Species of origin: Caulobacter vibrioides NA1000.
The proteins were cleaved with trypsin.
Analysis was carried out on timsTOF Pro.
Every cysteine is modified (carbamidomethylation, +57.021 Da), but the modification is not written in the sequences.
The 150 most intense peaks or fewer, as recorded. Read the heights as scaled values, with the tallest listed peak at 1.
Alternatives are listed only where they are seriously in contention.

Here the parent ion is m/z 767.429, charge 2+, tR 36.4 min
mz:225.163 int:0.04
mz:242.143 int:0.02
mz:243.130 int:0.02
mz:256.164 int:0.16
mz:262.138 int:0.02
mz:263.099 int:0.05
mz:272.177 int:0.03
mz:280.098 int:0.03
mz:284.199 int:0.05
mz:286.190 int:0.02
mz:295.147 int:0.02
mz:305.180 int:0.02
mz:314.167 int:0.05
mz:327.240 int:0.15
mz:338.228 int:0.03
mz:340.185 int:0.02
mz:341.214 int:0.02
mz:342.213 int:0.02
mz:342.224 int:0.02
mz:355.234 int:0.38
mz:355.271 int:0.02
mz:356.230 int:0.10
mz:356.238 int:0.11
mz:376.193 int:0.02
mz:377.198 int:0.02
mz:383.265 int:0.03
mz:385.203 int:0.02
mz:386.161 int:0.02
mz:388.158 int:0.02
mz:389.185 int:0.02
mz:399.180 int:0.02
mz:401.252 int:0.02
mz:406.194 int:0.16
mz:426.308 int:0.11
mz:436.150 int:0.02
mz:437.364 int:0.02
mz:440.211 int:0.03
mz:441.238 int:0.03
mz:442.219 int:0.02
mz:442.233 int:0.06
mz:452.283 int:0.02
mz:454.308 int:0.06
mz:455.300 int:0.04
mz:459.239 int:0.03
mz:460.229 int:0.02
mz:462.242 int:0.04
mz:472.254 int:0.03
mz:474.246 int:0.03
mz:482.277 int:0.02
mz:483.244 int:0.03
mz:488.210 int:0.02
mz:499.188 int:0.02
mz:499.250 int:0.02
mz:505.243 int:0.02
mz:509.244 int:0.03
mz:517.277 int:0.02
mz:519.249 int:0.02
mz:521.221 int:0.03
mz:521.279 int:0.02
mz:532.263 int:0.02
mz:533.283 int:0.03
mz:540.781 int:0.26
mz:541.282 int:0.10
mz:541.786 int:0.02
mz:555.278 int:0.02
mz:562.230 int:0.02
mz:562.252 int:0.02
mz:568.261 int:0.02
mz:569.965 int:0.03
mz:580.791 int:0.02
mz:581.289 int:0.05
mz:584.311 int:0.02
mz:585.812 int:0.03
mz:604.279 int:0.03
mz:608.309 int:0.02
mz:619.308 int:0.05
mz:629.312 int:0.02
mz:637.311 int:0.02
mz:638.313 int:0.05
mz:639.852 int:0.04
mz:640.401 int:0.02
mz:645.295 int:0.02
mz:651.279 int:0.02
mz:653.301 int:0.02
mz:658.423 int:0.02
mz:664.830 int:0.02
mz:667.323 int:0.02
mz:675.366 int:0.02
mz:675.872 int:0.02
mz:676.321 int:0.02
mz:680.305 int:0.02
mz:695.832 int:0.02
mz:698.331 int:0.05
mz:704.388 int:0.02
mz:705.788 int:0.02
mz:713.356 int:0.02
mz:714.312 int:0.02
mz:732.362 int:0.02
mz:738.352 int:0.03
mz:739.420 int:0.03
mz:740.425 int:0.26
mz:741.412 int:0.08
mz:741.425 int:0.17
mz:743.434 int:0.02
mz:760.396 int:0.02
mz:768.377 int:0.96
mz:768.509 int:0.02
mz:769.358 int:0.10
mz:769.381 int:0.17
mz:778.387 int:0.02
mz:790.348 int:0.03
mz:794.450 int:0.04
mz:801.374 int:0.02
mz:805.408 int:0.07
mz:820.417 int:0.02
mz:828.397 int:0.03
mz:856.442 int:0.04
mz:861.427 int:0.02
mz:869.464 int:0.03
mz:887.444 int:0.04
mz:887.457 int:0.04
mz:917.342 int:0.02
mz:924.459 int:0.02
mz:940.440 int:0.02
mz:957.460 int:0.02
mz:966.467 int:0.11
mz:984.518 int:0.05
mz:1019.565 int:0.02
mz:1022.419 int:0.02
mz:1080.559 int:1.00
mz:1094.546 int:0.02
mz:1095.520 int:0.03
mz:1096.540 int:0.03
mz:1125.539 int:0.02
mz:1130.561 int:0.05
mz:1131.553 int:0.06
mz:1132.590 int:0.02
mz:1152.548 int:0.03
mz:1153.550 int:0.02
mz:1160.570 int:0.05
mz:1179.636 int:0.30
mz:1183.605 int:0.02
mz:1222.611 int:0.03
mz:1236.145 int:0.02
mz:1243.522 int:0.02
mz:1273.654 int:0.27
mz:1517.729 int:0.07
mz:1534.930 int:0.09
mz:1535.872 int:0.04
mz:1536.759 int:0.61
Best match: AIAVVPQDPALFHR (prob. 0.90)
Monoisotopic mass: 1532.8463 Da; Taxon: Caulobacter vibrioides
Matched peaks: 459.239 [y3], 740.425 [y6], 1080.559 [y9], 540.781 [y9²⁺], 1179.636 [y10], 639.852 [y11²⁺], 675.366 [y12²⁺], 256.164 [b3], 355.234 [b4], 454.308 [b5], 794.450 [b8], 295.147 [y2-NH3], 441.238 [y3-H2O], 442.219 [y3-NH3], 966.467 [y8-NH3], 483.244 [y8-H2O²⁺], 532.263 [y9-NH3²⁺], 327.240 [a4], 426.308 [a5], 284.199 [IAV internal], 383.265 [IAVV internal], 440.211 [VPQD internal], 356.238 [b4 iso1], 541.282 [y9²⁺ iso1], 541.786 [y9²⁺ iso2], 675.872 [y12²⁺ iso1], 741.425 [y6 iso1]